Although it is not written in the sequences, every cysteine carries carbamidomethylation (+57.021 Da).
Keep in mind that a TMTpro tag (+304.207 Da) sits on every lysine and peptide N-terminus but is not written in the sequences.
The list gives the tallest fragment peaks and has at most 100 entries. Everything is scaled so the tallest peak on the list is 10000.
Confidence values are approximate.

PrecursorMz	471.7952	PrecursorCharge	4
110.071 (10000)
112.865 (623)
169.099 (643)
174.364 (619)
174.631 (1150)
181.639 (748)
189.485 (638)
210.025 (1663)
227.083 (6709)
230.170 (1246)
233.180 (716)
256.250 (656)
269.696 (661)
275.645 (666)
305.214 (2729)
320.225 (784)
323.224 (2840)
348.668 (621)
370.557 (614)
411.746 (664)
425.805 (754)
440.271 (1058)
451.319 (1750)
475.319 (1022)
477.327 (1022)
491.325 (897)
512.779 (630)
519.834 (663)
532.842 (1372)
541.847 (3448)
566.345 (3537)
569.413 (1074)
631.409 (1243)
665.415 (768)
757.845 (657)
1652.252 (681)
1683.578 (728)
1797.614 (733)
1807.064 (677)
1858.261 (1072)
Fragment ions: y1 +K (451.319); y2 +D (566.345); y3 +V (665.415); b2 2+ +KL (425.805); b3 2+ +M (491.325); b4 2+ +T (541.847); b6 3+ +HV (440.271); b4-H2O 2+ (532.842); imm H (110.071); intact tag (305.214)
Peptide candidates: {"KLMTHVDK": 0.99}
Mods: only the fixed ones | Share of listed intensity explained: 45% | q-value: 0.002 | Protein's organism: Rattus norvegicus | Stretches of unproven order: K1-L2

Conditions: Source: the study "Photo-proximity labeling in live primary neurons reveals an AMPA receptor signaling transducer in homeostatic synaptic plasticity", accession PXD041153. Species of origin: Rattus norvegicus. Photo-proximity labeling with antibody-conjugated flavin photocatalysts was used in live primary rat neurons to biotinylate and recover proteins near the GluA1 subunit of AMPA receptors. Enriched proteins were quantified by TMT multiplexed proteomics to find interactors, leading to a calcium sensor involved in homeostatic plasticity. Experimental condition: material: primary neurons. Enzymatic digestion was performed using trypsin. The spectra were recorded on Orbitrap Exploris 480. The peak lists were processed by MaxQuant, which moves fragments of known charge to their 1+ m/z.